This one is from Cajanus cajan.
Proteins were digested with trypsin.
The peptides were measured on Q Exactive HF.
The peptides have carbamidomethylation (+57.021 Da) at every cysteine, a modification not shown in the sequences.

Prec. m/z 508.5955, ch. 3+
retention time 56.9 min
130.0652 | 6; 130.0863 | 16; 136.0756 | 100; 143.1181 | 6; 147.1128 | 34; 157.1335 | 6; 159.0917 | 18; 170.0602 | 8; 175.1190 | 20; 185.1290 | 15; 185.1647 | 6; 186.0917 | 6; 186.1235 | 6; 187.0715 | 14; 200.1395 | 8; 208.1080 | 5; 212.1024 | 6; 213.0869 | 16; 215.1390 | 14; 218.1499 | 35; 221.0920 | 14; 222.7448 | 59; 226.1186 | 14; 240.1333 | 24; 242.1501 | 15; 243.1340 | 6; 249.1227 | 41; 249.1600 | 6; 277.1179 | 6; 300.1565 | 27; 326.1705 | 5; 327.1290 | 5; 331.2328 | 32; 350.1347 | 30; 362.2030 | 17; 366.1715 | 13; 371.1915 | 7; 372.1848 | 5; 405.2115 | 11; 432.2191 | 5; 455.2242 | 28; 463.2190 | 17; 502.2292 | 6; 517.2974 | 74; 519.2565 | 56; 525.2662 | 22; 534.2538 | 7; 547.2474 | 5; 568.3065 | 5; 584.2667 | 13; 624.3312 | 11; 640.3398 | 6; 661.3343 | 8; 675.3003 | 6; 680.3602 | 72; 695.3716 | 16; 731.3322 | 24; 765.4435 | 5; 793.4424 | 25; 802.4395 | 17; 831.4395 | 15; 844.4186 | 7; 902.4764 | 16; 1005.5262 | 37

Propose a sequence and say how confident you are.
FEKNPDLYGELAK [0.99]

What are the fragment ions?
130.0863: y1-NH3
136.0756: imm. Y
147.1128: y1
157.1335: LA-CO internal
185.1290: LA internal
187.0715: GE internal
200.1395: y2-H2O
212.1024: NP internal
213.0869: PD internal
215.1390: EL-CO internal
218.1499: y2
221.0920: YG internal
243.1340: EL internal
249.1227: a2
277.1179: b2
300.1565: GEL internal
326.1705: PDL internal
327.1290: NPD internal
331.2328: y3
350.1347: YGE internal
366.1715: b6^2
371.1915: GELA internal
372.1848: EKN internal
405.2115: b3
455.2242: KNPD internal
463.2190: LYGE internal
502.2292: b4-NH3
517.2974: y5
519.2565: b4
624.3312: y11^2
675.3003: PDLYGE internal
680.3602: y6
731.3322: b6
793.4424: y7
844.4186: b7
1005.5262: y9